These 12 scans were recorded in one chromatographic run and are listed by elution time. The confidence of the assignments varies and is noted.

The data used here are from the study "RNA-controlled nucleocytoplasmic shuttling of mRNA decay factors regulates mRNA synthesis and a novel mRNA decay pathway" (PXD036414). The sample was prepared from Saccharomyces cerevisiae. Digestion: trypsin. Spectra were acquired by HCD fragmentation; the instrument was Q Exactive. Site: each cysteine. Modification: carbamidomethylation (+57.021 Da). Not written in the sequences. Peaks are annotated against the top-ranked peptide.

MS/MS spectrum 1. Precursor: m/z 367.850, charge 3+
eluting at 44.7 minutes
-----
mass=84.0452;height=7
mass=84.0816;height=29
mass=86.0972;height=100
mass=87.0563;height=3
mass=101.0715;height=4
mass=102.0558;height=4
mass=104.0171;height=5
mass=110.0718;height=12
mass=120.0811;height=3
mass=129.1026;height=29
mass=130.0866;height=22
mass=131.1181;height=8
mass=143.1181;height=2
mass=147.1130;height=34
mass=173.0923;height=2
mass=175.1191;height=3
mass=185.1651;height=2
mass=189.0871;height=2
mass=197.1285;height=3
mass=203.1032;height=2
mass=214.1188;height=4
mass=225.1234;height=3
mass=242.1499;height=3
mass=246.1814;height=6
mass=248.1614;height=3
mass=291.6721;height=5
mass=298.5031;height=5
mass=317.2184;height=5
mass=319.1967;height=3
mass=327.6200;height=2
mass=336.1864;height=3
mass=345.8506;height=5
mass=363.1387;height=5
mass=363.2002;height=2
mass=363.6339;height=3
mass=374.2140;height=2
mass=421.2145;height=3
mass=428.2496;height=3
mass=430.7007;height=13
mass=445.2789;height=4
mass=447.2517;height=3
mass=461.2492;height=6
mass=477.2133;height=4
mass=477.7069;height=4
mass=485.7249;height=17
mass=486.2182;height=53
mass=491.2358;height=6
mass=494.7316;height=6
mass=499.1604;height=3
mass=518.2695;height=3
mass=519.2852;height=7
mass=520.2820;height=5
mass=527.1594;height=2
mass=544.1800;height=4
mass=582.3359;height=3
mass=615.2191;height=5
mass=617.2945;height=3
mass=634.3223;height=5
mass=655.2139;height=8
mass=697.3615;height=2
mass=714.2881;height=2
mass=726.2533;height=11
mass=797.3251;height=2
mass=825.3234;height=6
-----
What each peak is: 147.1130 y1, 246.1814 y2, 317.2184 y3, 445.2789 y4, 582.3359 y5, 291.6721 y5^2, 697.3615 y6, 430.7007 y7^2, 494.7316 y8^2, 242.1499 b2, 129.1026 y1-H2O, 130.0866 y1-NH3, 428.2496 y4-NH3, 485.7249 y8-H2O^2, 486.2182 y8-NH3^2, 225.1234 b2-NH3, 544.1800 internal-QM[Dioxidation]DH, 84.0452 imm. Q-NH3, 84.0816 imm. K-NH3, 86.0972 imm. L/I, 101.0715 imm. Q, 110.0718 imm. H
Proposed peptide: LQM[Dioxidation]DHQAVK - good, 90%
Mods: dioxidation on M3
Calculated monoisotopic mass: 1100.5284 Da
Share of listed intensity explained: 68%

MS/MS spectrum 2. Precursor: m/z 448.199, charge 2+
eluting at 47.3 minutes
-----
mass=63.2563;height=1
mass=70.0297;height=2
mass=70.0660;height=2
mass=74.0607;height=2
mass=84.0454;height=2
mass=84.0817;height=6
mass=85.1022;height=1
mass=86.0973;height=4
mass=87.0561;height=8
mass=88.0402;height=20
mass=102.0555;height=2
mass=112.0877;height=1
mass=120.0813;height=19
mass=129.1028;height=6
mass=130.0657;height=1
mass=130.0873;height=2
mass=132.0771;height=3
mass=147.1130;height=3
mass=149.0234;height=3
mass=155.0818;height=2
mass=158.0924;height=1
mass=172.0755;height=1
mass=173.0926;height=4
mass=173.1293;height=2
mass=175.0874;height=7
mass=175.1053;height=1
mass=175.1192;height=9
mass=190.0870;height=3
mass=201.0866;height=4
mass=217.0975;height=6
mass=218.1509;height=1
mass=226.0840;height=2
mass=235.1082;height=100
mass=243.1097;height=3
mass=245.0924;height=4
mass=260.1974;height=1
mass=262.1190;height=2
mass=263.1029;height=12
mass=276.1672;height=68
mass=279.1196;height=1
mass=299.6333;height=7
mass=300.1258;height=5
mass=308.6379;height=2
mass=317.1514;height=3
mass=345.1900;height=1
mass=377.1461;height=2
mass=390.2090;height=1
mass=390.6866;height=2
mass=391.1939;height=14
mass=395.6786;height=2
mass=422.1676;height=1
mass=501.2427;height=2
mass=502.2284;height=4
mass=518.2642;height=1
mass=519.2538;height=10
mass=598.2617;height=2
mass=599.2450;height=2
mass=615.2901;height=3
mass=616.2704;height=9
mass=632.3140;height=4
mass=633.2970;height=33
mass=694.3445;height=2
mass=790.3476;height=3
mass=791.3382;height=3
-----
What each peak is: 175.1192 y1, 276.1672 y2, 391.1939 y3, 519.2538 y4, 633.2970 y5, 317.1514 y5^2, 390.6866 y6^2, 263.1029 b2, 377.1461 b3, 158.0924 y1-NH3, 501.2427 y4-H2O, 502.2284 y4-NH3, 615.2901 y5-H2O, 616.2704 y5-NH3, 308.6379 y5-NH3^2, 245.0924 b2-H2O, 88.0402 a1, 235.1082 a2, 243.1097 internal-NQ, 262.1190 internal-FN, 74.0607 imm. T, 84.0454 imm. Q-NH3, 87.0561 imm. N, 112.0877 imm. R-NH3, 120.0813 imm. F
Proposed peptide: DFNQN[Deamidated]TR - firm, 99%
Mods: deamidation on N5
Calculated monoisotopic mass: 894.3832 Da
Share of listed intensity explained: 76%

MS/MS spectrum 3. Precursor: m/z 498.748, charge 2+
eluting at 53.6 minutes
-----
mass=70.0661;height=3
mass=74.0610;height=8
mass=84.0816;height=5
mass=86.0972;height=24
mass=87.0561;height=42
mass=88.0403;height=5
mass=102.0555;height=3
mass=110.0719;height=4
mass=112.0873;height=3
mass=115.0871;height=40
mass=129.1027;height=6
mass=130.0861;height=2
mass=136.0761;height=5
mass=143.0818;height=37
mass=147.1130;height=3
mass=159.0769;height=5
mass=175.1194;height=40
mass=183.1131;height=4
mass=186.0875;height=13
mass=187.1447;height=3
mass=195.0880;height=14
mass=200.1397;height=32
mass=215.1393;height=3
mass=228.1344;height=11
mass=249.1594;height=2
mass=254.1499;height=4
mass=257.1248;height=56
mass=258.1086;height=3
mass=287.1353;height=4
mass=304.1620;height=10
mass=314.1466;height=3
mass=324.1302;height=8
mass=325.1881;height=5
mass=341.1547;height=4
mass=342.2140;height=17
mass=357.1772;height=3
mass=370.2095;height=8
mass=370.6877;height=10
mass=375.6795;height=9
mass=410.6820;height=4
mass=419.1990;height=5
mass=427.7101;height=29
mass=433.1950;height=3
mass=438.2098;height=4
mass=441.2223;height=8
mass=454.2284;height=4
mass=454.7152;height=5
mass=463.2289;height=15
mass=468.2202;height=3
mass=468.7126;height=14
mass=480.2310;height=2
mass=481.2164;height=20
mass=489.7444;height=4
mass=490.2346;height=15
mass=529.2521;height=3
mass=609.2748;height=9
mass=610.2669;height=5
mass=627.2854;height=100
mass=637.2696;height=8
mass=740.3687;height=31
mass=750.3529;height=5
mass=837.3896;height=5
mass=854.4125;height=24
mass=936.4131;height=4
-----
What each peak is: 175.1194 y1, 304.1620 y2, 441.2223 y3, 627.2854 y5, 314.1466 y5^2, 740.3687 y6, 370.6877 y6^2, 854.4125 y7, 427.7101 y7^2, 463.2289 y8^2, 143.0818 b2, 257.1248 b3, 370.2095 b4, 287.1353 y2-NH3, 480.2310 y4-H2O, 481.2164 y4-NH3, 609.2748 y5-H2O, 837.3896 y7-NH3, 419.1990 y7-NH3^2, 454.2284 y8-H2O^2, 454.7152 y8-NH3^2, 115.0871 a2, 342.2140 a4, 489.7444 prec-H2O^2, 490.2346 prec-NH3^2, 186.0875 internal-AN, 195.0880 internal-GH, 200.1397 internal-NI-CO, 228.1344 internal-NI, 324.1302 internal-EGH, 357.1772 internal-NIE, 86.0972 imm. L/I, 87.0561 imm. N, 102.0555 imm. E, 110.0719 imm. H, 112.0873 imm. R-NH3
Proposed peptide: AANIEGHER - firm, 99%
Mods: none
Calculated monoisotopic mass: 995.4785 Da
Share of listed intensity explained: 83%
Cleavage: one end was not made by the enzyme

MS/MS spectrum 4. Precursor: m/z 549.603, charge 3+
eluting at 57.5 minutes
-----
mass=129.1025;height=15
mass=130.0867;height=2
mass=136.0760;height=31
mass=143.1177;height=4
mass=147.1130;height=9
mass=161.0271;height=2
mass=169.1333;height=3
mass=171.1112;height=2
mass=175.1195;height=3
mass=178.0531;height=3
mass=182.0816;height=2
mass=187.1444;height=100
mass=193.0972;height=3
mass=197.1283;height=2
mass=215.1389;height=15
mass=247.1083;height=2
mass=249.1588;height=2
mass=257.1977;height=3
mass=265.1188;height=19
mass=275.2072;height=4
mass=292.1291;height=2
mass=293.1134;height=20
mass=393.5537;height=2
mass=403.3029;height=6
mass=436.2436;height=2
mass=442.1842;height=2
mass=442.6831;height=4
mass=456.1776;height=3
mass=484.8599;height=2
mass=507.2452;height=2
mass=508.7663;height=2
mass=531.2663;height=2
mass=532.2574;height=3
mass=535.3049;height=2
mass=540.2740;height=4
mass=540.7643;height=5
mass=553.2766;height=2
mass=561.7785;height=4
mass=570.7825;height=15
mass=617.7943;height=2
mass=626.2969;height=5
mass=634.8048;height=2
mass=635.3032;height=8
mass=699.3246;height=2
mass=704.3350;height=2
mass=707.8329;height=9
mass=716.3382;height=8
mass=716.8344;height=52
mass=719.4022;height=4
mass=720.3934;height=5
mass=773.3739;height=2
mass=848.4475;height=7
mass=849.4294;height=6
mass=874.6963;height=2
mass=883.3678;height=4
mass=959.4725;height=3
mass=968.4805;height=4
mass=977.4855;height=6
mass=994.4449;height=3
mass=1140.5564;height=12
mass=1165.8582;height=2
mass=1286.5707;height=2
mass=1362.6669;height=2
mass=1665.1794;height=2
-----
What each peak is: 147.1130 y1, 275.2072 y2, 403.3029 y3, 719.4022 y6, 848.4475 y7, 977.4855 y8, 1140.5564 y9, 570.7825 y9^2, 635.3032 y10^2, 716.8344 y11^2, 773.3739 y12^2, 215.1389 b2, 507.2452 b4, 129.1025 y1-H2O, 130.0867 y1-NH3, 257.1977 y2-H2O, 959.4725 y8-H2O, 561.7785 y9-H2O^2, 626.2969 y10-H2O^2, 707.8329 y11-H2O^2, 197.1283 b2-H2O, 187.1444 a2, 265.1188 internal-YE-CO, 293.1134 internal-YE, 456.1776 internal-YEY, 136.0760 imm. Y
Proposed peptide: TIYEYQ[Deamidated]ESNDKKK - fair, 75%; alternatively TIYEYQESN[Deamidated]DKKK - speculative, 20%
The peaks do not settle the modification site.

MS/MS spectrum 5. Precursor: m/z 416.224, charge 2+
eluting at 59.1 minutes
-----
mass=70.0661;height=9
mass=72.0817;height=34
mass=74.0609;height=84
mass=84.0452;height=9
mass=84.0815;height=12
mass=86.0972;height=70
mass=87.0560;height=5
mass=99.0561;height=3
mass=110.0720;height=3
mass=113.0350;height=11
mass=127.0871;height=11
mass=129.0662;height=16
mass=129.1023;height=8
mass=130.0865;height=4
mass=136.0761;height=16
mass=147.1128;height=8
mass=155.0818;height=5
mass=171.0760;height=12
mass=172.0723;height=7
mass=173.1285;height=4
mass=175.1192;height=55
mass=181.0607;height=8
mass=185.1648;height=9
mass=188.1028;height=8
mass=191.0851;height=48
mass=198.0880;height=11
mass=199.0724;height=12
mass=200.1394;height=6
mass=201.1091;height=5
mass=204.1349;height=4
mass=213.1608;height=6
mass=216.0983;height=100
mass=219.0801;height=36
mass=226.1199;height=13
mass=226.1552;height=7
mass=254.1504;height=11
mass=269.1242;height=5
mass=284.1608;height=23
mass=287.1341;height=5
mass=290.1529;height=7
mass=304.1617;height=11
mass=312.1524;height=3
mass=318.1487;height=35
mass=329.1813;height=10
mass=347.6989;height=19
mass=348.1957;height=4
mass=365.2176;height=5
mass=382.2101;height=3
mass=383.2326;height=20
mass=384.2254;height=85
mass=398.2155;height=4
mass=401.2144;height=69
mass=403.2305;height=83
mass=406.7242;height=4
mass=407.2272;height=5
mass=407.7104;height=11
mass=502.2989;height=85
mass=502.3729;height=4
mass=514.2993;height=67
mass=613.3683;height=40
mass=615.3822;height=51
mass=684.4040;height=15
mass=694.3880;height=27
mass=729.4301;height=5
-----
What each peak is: 175.1192 y1, 304.1617 y2, 401.2144 y3, 514.2993 y4, 613.3683 y5, 684.4040 y6, 219.0801 b2, 318.1487 b3, 287.1341 y2-NH3, 155.0818 b2-CH4SO, 254.1504 b3-CH4SO, 191.0851 a2, 290.1529 a3, 384.2254 prec-CH4SO^2, 407.7104 prec-NH3^2, 70.0661 imm. P, 72.0817 imm. V, 84.0452 imm. E-H2O, 86.0972 imm. L/I
Proposed peptide: M[Oxidation]AVLPER - firm, 99%
Mods: oxidation on M1
Calculated monoisotopic mass: 830.4320 Da
Share of listed intensity explained: 45%
Cleavage: one end was not made by the enzyme

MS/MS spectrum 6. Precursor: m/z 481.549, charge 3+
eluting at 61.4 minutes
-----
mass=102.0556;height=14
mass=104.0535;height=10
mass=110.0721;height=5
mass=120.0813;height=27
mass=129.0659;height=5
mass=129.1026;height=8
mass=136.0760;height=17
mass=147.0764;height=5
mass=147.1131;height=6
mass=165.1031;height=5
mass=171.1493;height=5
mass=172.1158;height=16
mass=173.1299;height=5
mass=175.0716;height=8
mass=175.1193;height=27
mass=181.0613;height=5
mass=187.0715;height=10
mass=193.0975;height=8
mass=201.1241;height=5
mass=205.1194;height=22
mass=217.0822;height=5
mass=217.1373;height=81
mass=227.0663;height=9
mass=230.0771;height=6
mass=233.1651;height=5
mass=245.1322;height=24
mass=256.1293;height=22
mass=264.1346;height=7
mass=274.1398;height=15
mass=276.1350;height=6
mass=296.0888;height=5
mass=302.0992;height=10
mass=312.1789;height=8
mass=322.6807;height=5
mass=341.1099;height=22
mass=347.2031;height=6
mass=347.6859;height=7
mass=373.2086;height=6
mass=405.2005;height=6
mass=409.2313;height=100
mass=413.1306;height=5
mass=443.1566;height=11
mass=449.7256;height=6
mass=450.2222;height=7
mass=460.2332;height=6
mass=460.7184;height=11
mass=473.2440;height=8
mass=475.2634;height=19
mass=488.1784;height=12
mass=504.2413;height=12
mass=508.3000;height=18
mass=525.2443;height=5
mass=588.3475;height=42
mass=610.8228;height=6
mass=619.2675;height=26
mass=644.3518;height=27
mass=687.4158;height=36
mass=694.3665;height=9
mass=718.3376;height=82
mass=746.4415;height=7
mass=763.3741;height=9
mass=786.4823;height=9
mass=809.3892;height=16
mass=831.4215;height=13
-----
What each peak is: 175.1193 y1, 312.1789 y2, 409.2313 y3, 205.1194 y3^2, 508.3000 y4, 694.3665 y6, 347.6859 y6^2, 809.3892 y7, 405.2005 y7^2, 460.7184 y8-NH3^2, 227.0663 b2-H2O, 341.1099 b3-H2O, 488.1784 b4-H2O, 102.0556 a1, 217.0822 a2, 302.0992 internal-DGE, 110.0721 imm. H, 120.0813 imm. F
Proposed peptide: EN[Deamidated]NFQDGEVPHR - tentative, 60%; alternatively ENN[Deamidated]FQDGEVPHR - speculative, 35%
The peaks do not settle the modification site.

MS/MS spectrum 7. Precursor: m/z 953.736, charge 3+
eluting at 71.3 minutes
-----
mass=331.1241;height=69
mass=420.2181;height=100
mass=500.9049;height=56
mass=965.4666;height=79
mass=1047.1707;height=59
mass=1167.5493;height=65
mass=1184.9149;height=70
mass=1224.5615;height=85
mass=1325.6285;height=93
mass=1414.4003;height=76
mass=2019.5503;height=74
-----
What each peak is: 420.2181 y4, 965.4666 y9, 1167.5493 y11, 1224.5615 y12, 1325.6285 y13, 331.1241 b3
Proposed peptide: SNESLDDNEEEDGVTGTTTEDVTGTSR as its M+1 isotope - tentative, 55%; alternatively SNESLDDN[Deamidated]EEEDGVTGTTTEDVTGTSR - speculative, 5%; alternatively none of these - tentative, 40%
The 1 Da shift has two readings: isotope or deamidation.

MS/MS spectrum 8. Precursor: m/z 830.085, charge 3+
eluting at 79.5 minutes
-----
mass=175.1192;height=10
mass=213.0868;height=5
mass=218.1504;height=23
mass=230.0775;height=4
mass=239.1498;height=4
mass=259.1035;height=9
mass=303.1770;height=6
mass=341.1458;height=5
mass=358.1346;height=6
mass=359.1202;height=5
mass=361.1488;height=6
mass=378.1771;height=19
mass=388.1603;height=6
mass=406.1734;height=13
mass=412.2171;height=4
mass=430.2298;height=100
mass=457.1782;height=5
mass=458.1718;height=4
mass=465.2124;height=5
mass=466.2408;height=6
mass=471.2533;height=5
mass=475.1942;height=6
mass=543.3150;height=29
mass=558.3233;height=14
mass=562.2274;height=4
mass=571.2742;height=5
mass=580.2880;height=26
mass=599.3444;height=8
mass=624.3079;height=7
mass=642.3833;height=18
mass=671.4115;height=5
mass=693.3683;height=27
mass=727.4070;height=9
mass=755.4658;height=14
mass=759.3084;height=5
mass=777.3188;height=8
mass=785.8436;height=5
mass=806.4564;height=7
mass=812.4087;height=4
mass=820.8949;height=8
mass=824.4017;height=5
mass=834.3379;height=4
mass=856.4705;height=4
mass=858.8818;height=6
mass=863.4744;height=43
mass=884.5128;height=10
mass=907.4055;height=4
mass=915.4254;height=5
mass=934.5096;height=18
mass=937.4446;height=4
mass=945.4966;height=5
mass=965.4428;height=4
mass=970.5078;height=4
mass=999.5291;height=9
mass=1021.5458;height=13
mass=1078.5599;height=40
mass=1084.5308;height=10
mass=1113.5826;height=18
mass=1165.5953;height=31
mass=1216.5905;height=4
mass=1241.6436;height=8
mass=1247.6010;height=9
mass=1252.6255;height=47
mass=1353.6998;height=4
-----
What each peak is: 218.1504 y2, 430.2298 y4, 543.3150 y5, 642.3833 y6, 755.4658 y7, 884.5128 y8, 999.5291 y9, 1113.5826 y10, 1241.6436 y11, 599.3444 b5, 727.4070 b6, 970.5078 b8, 1084.5308 b9, 1247.6010 b10, 624.3079 b10^2, 412.2171 y4-H2O, 239.1498 b2-H2O, 858.8818 b14-NH3^2, 915.4254 b15-NH3^2, 824.4017 prec-NH3^3, 358.1346 internal-QN[Deamidated]N, 359.1202 internal-NDE, 406.1734 internal-NYQ, 471.2533 internal-QTQL
Proposed peptide: KQTQLQQN[Deamidated]NYQNDELVIPDAK - fair, 65%; alternatively KQTQLQQ[Deamidated]NNYQNDELVIPDAK - speculative, 25%; alternatively KQTQLQQNN[Deamidated]YQNDELVIPDAK - speculative, 5%
The peaks do not settle the modification site.

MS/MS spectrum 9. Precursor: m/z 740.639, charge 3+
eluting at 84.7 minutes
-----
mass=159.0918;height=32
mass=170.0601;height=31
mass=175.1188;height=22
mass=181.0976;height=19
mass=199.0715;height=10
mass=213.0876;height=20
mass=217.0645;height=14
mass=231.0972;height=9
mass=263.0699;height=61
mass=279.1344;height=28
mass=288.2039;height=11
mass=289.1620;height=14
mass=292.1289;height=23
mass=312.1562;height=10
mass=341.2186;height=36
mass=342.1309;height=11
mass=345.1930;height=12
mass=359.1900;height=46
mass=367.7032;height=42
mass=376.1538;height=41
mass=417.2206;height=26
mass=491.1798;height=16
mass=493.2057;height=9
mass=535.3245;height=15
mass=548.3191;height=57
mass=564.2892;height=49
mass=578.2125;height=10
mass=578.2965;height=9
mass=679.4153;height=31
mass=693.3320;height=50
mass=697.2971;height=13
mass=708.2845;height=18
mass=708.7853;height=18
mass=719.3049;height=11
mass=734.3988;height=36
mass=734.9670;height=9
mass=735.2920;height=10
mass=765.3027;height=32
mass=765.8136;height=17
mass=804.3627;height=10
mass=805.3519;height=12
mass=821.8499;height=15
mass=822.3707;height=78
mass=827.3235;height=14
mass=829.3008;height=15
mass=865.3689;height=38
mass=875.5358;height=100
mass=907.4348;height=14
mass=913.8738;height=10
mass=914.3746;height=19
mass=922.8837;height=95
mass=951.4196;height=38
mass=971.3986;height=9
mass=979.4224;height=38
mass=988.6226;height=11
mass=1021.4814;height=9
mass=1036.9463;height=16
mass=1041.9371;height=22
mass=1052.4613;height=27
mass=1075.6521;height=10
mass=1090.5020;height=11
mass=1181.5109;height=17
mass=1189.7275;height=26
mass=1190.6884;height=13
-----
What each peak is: 175.1188 y1, 289.1620 y2, 417.2206 y3, 564.2892 y4, 693.3320 y5, 822.3707 y6, 951.4196 y7, 1052.4613 y8, 1181.5109 y9, 708.2845 y11^2, 765.3027 y12^2, 821.8499 y13^2, 865.3689 y14^2, 922.8837 y15^2, 979.4224 y16^2, 1036.9463 y17^2, 263.0699 b2, 376.1538 b3, 491.1798 b4, 578.2125 b5, 804.3627 y6-H2O, 913.8738 y15-H2O^2, 914.3746 y15-NH3^2, 199.0715 b2-CH4SO, 312.1562 b3-CH4SO, 719.3049 prec-CH4SO^3, 734.9670 prec-NH3^3, 213.0876 internal-ET-H2O, 231.0972 internal-ET, 708.7853 y11^2 iso1
Proposed peptide: M[Oxidation]DLDSINPDETEEEFQNR and a sodium ion in place of a proton (+21.982 Da), position not fixed by the fragments - good, 90%

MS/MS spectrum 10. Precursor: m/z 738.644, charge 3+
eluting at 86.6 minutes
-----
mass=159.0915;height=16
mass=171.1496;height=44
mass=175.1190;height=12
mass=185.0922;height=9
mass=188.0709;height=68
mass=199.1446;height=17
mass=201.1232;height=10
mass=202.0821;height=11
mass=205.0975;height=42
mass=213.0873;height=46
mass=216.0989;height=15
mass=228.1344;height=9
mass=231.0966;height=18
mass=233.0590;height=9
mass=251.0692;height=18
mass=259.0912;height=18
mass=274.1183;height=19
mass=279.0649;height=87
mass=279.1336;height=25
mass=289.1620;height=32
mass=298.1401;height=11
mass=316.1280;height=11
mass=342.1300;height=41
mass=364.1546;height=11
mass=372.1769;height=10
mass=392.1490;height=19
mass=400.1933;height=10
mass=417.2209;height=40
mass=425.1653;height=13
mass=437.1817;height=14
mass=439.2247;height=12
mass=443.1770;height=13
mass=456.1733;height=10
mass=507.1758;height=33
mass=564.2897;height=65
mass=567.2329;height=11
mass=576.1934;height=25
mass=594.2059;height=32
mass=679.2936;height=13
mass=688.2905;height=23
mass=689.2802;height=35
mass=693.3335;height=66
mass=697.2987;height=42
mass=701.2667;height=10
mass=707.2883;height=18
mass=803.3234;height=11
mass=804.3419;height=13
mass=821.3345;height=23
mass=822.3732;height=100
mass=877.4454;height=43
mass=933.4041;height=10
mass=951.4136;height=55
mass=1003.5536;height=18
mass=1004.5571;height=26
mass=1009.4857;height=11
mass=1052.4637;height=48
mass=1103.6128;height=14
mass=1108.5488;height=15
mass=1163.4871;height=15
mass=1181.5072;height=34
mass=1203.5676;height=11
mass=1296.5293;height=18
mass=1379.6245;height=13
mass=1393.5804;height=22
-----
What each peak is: 175.1190 y1, 289.1620 y2, 417.2209 y3, 564.2897 y4, 693.3335 y5, 822.3732 y6, 951.4136 y7, 1052.4637 y8, 1181.5072 y9, 1296.5293 y10, 1393.5804 y11, 697.2987 y11^2, 279.0649 b2, 392.1490 b3, 507.1758 b4, 594.2059 b5, 707.2883 b6, 821.3345 b7, 400.1933 y3-NH3, 933.4041 y7-H2O, 1163.4871 y9-H2O, 688.2905 y11-H2O^2, 576.1934 b5-H2O, 689.2802 b6-H2O, 803.3234 b7-H2O, 251.0692 a2, 364.1546 a3, 679.2936 a6, 185.0922 internal-PD-CO, 201.1232 internal-SI, 213.0873 internal-PD, 228.1344 internal-IN, 231.0966 internal-ET, 259.0912 internal-EE, 342.1300 internal-PDE, 443.1770 internal-PDET, 456.1733 internal-NPDE, 701.2667 internal-PDETEE
Proposed peptide: M[Dioxidation]DLDSINPDETEEEFQNR - good, 90%
Mods: dioxidation on M1
Calculated monoisotopic mass: 2212.9066 Da
Share of listed intensity explained: 68%

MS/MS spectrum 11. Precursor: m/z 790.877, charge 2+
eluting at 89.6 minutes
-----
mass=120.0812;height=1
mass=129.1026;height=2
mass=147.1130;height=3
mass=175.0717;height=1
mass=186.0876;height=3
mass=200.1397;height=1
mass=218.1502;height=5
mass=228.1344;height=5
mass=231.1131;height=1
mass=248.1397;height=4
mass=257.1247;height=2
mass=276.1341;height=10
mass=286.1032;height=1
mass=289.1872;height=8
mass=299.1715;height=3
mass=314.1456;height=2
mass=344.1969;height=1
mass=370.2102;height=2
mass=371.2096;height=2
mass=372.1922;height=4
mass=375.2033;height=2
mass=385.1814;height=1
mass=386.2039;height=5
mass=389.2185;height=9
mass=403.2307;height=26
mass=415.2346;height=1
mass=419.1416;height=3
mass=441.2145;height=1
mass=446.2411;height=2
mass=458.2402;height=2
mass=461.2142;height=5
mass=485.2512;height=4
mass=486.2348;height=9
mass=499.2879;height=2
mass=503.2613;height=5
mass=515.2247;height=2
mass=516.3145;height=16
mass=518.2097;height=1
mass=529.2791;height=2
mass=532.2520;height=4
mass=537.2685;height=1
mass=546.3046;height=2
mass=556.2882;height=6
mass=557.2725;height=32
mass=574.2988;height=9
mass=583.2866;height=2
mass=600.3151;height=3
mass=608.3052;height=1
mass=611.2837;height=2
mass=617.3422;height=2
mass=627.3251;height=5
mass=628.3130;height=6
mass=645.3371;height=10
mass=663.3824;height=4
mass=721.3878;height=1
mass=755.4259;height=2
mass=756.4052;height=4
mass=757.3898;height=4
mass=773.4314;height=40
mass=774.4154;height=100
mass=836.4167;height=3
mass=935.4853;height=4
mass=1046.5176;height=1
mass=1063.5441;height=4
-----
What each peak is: 147.1130 y1, 537.2685 y4, 608.3052 y5, 721.3878 y6, 836.4167 y7, 935.4853 y8, 1063.5441 y9, 175.0717 b2, 419.1416 b4, 518.2097 b5, 129.1026 y1-H2O, 1046.5176 y9-NH3, 286.1032 b3-H2O, 120.0812 imm. F
Proposed peptide: SSEN[Deamidated]VQVDLANFEK - good, 90%
Mods: deamidation on N4
Calculated monoisotopic mass: 1579.7366 Da
Share of listed intensity explained: 7%

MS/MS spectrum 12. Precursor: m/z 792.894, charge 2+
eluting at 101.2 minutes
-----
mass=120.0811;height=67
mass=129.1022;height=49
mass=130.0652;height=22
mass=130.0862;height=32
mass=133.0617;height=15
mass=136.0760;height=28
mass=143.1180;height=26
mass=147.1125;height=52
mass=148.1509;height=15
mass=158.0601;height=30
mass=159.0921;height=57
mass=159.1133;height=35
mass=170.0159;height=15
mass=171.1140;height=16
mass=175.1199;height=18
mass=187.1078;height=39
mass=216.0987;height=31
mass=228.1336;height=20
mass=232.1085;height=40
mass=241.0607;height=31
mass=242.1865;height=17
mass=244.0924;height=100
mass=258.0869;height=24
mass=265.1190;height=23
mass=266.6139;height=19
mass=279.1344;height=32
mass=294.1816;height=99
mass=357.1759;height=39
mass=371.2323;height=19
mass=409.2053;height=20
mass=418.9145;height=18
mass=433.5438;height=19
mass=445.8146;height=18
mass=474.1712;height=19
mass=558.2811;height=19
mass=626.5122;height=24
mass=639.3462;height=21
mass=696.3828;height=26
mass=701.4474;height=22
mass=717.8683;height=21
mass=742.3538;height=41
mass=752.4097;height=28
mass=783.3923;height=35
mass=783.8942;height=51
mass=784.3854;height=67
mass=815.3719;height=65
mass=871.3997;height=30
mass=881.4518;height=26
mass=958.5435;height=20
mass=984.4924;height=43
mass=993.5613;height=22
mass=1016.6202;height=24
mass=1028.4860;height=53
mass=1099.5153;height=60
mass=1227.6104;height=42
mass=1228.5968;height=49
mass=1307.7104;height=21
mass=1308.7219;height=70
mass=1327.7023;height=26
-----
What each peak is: 147.1125 y1, 294.1816 y2, 409.2053 y3, 742.3538 y5, 871.3997 y6, 984.4924 y7, 1227.6104 y9, 244.0924 b2, 357.1759 b3, 1028.4860 b8, 129.1022 y1-H2O, 130.0862 y1-NH3, 216.0987 a2, 783.3923 prec-H2O^2, 120.0811 imm. F, 159.0921 imm. W, 783.8942 prec-H2O^2 iso1
Proposed peptide: NEIDKIEWFDFK as its M+1 isotope - firm, 98%
Mods: none
Calculated monoisotopic mass: 1582.7668 Da
Share of listed intensity explained: 42%